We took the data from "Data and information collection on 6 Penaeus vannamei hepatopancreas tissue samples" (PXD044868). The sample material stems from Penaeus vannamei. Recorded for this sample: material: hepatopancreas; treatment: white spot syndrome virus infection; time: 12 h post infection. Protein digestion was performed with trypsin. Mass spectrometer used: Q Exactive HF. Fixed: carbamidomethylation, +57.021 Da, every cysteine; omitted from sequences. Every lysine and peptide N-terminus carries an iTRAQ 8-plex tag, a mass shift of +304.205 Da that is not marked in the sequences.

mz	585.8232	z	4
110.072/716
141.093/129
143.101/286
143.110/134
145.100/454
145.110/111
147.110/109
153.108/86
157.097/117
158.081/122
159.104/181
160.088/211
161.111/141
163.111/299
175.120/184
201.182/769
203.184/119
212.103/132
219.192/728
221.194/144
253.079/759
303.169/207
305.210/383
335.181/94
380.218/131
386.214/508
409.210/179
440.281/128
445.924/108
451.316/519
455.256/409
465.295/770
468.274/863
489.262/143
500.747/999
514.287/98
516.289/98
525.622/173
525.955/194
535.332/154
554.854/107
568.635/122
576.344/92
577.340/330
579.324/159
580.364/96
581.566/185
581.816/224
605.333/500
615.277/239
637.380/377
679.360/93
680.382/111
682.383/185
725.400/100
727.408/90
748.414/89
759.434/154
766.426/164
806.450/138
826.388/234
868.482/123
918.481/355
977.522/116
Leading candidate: YHPDKNPNEGEK
Confidence: 0.99
Elemental formula: C82[13C]21H162N27[15N]3O31; Theoretical neutral mass: 2339.2638 Da; Mass error: -0.0 ppm; Share of listed intensity explained: 40%; Cleavages seen: 8 of 11; Protein match: Heat shock protein 40 (C7M84_005222, A0A3G2YPU5); Species: Penaeus vannamei; Precursor neutral mass: 2339.264 Da; Residues whose order the peaks leave open: P3-D4, K5-N6, P7-N8
Identified fragments:
- H immonium, 110.072
- b2^2, 303.169
- intact tag, 305.210
- b4^2, 409.210
- a1, 440.281
- y1, 451.316
- b6^3, 455.256
- b1, 468.274
- y6^2, 489.262
- b8^3, 525.622
- b8^3 13C, 525.955
- b9^3, 568.635
- a2, 577.340
- y10^3, 579.324
- y2, 580.364
- precursor-NH3^4, 581.566
- precursor-NH3^4 13C, 581.816
- b2, 605.333
- y3, 637.380
- b6^2, 682.383
- y4-H2O, 748.414
- y4, 766.426
- y10^2, 868.482
- y6, 977.522